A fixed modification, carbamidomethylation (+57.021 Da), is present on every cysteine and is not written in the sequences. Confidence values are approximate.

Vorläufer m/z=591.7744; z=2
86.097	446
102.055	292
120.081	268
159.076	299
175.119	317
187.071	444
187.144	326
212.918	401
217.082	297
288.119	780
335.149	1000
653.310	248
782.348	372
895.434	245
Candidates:
#1 GETLEEYWR	99%
PTMs: none; Formula: C53H75N13O18; Share of listed intensity explained: 60%; Measured neutral mass: 1181.534 Da; Residues the ladder does not order: G1-E2, E6-W8
Interpreted peaks: 86.097 -> Imm-L/I; 102.055 -> Imm-E; 159.076 -> a2; 175.119 -> y1; 187.071 -> b2; 288.119 -> b3; 653.310 -> y4; 782.348 -> y5; 895.434 -> y6

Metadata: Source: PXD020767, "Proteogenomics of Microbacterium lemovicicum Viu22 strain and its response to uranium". Source species: Microbacterium sp. LEw-1055. Conditions of this sample: strain: Viu22. Proteolysis was carried out with trypsin. Instrument | Q Exactive HF.